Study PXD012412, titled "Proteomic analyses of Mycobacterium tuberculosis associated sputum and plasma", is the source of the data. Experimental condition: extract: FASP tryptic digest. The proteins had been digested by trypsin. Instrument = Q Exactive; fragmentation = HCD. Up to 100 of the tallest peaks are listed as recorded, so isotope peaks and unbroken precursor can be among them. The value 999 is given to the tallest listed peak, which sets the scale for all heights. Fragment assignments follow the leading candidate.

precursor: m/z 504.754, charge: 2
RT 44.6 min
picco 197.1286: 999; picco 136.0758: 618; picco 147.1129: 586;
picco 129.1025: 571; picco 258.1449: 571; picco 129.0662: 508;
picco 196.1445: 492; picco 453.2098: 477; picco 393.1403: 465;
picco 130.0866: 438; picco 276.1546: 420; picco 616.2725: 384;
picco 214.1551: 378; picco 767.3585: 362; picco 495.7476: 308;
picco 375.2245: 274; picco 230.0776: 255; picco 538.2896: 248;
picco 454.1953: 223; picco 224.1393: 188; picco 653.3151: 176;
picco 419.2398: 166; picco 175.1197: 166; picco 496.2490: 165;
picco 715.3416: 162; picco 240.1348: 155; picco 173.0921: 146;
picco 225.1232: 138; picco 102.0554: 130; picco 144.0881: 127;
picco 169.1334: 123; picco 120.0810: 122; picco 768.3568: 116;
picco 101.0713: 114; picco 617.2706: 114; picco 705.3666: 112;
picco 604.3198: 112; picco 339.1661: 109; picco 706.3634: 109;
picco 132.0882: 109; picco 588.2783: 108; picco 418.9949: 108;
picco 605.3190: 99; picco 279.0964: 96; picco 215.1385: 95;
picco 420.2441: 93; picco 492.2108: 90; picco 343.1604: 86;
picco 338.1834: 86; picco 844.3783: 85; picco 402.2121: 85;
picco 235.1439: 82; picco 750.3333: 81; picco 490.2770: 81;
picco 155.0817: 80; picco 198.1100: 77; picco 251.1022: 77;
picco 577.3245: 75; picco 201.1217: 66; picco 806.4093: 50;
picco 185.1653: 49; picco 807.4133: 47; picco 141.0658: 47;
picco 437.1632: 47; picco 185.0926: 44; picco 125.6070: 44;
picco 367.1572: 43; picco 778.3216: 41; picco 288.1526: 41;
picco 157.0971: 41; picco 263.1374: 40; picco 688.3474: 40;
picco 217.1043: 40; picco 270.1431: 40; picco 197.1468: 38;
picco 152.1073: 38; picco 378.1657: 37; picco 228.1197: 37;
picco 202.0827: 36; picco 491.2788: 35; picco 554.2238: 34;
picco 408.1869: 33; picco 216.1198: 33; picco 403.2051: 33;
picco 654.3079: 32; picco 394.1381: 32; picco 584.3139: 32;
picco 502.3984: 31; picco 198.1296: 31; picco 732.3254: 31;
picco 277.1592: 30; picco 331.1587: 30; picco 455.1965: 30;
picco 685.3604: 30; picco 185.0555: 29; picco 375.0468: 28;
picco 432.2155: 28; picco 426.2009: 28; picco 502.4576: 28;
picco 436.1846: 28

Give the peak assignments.
| m/z | ion |
|---|---|
| 147.1129 | y1 +K |
| 276.1546 | y2 +E |
| 375.2245 | y3 +V |
| 538.2896 | y4 +Y |
| 653.3151 | y5 +D |
| 767.3585 | y6 +N |
| 129.1025 | y1-H2O |
| 130.0866 | y1-NH3 |
| 258.1449 | y2-H2O |
| 750.3333 | y6-NH3 |
| 432.2155 | y7-NH3++ |
| 224.1393 | b2-H2O |
| 225.1232 | b2-NH3 |
| 338.1834 | b3-H2O |
| 339.1661 | b3-NH3 |
| 453.2098 | b4-H2O |
| 454.1953 | b4-NH3 |
| 616.2725 | b5-H2O |
| 715.3416 | b6-H2O |
| 844.3783 | b7-H2O |
| 101.0713 | a1 |
| 214.1551 | a2 |
| 495.7476 | precursor-H2O++ |
| 202.0827 | int(ND-CO) |
| 230.0776 | int(ND) |
| 235.1439 | int(YV-CO) |
| 251.1022 | int(DY-CO) |
| 263.1374 | int(YV) |
| 279.0964 | int(DY) |
| 343.1604 | int(IND) |
| 378.1657 | int(DYV) |
| 393.1403 | int(NDY) |
| 492.2108 | int(NDYV) |
| 102.0554 | immonium E |
| 136.0758 | immonium Y |
| 277.1592 | y2 isotope |
| 455.1965 | b4-NH3 isotope |
| 496.2490 | precursor-H2O++ isotope |
| 617.2706 | b5-H2O isotope |
| 768.3568 | y6 isotope |

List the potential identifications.
QINDYVEK
Confidence: high, 99%
Lower-ranked matches: none in contention

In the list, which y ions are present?
y1, y2, y3, y4, y5 and y6.